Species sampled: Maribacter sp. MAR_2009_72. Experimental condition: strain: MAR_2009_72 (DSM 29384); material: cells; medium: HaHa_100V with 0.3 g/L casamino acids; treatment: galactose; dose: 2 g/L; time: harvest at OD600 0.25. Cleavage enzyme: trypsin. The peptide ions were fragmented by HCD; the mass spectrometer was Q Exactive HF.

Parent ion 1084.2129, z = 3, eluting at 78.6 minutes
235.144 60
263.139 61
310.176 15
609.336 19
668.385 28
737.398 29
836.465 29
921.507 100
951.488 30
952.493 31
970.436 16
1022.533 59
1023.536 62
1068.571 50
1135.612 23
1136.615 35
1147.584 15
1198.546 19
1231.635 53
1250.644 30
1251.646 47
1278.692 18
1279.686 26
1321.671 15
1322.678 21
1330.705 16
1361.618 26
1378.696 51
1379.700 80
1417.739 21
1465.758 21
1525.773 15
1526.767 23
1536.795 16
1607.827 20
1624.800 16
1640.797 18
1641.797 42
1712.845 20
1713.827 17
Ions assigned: 235.144 = a(2), 263.139 = b(2), 310.176 = y(2), 921.507 = y(8), 1068.571 = y(9), 1231.635 = y(10), 1251.646 = y(22)^2+, 1330.705 = y(11), 1417.739 = y(12)
Plausible peptides:
  VYLSDGNGDITINN(+0.98)KDLSVYFPTATLQYK (less likely, 35%)
  VYLSDGNGDITIN(+0.98)NKDLSVYFPTATLQYK (less likely, 35%)
  VYLSDGN(+0.98)GDITINNKDLSVYFPTATLQYK (less likely, 10%)
The peaks do not settle the modification site.
Measured neutral mass: 3249.617 Da